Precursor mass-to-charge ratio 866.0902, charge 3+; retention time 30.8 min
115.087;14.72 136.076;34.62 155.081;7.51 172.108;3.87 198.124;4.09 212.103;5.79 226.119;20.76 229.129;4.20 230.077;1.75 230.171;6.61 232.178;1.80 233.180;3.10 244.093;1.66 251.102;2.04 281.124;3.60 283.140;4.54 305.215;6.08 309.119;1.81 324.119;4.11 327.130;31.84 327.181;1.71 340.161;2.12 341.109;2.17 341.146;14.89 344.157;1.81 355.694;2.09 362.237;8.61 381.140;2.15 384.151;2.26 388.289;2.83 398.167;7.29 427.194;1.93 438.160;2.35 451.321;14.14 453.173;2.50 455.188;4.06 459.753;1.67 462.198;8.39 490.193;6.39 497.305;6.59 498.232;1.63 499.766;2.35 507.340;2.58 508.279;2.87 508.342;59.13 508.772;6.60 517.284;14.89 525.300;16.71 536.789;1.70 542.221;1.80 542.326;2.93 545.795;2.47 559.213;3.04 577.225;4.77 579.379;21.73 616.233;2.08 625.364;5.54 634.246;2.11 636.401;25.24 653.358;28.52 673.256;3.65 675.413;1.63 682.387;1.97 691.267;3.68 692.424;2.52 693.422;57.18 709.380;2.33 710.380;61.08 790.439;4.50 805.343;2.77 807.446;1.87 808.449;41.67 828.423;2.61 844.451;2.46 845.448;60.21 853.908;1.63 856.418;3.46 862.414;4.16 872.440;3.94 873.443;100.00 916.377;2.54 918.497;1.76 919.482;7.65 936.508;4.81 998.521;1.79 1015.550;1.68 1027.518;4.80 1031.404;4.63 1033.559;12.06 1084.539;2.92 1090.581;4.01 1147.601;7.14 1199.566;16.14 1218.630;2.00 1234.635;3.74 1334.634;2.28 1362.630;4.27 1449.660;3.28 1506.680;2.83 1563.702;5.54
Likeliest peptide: (+304.21)-GYQGYPGGDYSGGPQDGGAGK(+304.21) [0.99]
Theoretical neutral mass: 2595.2487 Da
Precursor mass error: +0.0 ppm
Bonds covered: 19 of 20
Protein match: AT-rich interactive domain-containing protein 1A (ARID1A, O14497)
Position in protein: 307-327
Order not shown by the fragments: P6-G7
Labelled peaks:
451.321  y1
508.342  y2
579.379  y3
636.401  y4
693.422  y5
808.449  y6
936.508  y7
1033.559  y8
517.284  y8^2
1090.581  y9
545.795  y9^2
1147.601  y10
1234.635  y11
862.414  y16^2
362.237  b1
525.300  b2
653.358  b3
710.380  b4
873.443  b5
1027.518  b7
1084.539  b8
1199.566  b9
1362.630  b10
1449.660  b11
1506.680  b12
1563.702  b13
790.439  y6-H2O
918.497  y7-H2O
919.482  y7-NH3
459.753  y7-H2O^2
1015.550  y8-H2O
508.279  y8-H2O^2
508.772  y8-NH3^2
536.789  y9-H2O^2
853.908  y16-NH3^2
856.418  b5-NH3
497.305  a2
625.364  a3
682.387  a4
845.448  a5
1334.634  a10
155.081  int(PG)
198.124  int(PQ-CO)
212.103  int(PGG)
226.119  int(PQ)
230.077  int(GGD)
244.093  int(QD)
251.102  int(YS)
283.140  int(GPQ)
327.130  int(PGGD)
340.161  int(GGPQ)
341.146  int(PQD)
398.167  int(GPQD)
455.188  int(PQDGG)
490.193  int(PGGDY)
577.225  int(PGGDYS)
136.076  imm. Y
305.215  whole tag

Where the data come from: Taxonomy: Homo sapiens. Recorded for this sample: material: cells. Proteolysis: trypsin. Method used for fragmentation: HCD.